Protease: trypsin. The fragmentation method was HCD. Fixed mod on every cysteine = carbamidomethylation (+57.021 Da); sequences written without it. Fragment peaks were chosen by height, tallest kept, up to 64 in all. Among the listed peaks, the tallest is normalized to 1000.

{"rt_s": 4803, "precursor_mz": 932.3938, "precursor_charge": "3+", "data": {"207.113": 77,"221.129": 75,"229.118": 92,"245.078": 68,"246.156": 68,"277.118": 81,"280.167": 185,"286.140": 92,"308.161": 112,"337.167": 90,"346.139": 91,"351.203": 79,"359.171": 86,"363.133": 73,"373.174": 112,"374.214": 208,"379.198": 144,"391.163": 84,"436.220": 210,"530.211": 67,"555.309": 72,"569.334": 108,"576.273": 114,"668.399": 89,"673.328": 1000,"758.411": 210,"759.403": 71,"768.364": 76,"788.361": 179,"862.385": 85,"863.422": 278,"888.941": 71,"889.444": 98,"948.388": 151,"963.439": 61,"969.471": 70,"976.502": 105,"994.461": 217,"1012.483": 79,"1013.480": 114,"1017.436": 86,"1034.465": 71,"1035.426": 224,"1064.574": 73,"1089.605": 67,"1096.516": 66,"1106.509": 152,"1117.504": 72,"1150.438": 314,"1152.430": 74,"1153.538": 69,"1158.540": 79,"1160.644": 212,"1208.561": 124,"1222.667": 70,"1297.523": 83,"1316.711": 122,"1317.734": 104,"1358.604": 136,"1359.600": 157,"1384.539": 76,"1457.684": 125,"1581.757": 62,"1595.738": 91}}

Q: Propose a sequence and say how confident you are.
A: SGLDPFNMTATFESFDSCDPSDQAR
Posterior probability: 99%

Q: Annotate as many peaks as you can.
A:
  673.33 y6
  1150.44 y10
  1035.43 y9
  374.21 y3
  788.36 y7
  948.39 y8
  576.27 y5
  373.17 b4
  286.14 internal-GLD
  337.17 y6²⁺
  1017.44 b10-NH3
  359.17 internal-PFN
  862.39 b8
  1297.52 y11
  1384.54 y12
  1117.50 b11-H2O
  1034.47 b10
  246.16 y2
  963.44 b9

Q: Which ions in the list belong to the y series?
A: y2, y3, y5, y6, y7, y8, y9, y10, y11 and y12.